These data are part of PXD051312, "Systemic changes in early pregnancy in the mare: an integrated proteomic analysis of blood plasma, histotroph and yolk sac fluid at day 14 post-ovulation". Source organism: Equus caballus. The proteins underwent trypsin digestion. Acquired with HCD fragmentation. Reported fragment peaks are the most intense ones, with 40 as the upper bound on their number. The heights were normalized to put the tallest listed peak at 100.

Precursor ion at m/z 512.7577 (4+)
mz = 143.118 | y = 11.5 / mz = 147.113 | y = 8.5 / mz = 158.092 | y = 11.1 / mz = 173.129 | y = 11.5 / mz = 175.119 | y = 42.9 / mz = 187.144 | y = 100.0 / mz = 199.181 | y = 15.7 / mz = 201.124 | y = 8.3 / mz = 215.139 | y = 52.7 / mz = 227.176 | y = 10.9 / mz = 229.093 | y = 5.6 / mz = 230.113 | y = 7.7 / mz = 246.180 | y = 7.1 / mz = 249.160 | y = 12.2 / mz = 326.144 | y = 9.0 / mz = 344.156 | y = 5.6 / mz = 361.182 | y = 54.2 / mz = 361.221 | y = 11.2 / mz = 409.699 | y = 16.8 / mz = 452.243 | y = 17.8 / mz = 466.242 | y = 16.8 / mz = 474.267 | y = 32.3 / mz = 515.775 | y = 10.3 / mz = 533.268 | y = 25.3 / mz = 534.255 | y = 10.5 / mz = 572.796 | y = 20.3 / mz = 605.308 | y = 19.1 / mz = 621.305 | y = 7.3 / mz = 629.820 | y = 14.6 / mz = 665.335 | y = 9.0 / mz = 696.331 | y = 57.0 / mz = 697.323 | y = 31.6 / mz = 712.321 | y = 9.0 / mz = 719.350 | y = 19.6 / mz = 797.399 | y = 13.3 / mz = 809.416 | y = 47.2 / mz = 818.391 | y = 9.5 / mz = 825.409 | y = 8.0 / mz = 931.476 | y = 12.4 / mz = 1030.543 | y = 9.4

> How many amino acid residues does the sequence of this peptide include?
It contains 19 residues.

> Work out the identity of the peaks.
y1 +R = 175.12, y3 +GE = 361.18, y4 +I = 474.27, y5 +M = 605.31, y6 +N = 719.35, b3 +GAT = 230.11, b8 = 818.39, b8 2+ = 409.70, b9 +I = 931.48, b9 2+ = 466.24, b10 +V = 1030.54, b10 2+ = 515.78, b11 2+ +N = 572.80, b12 2+ +N = 629.82, b13 2+ +A = 665.34, y1-NH3 = 158.09, y3-NH3 = 344.16, b12-NH3 2+ = 621.31

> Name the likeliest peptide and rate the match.
- GATLSHHNIVNNANMIGER (confident)

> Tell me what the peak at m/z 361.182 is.
The ion at m/z 361.182 is y3, corresponding to the last 3 residues (GER), charge 1+.

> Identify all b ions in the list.
b3, b8, b9, b10, b11, b12 and b13.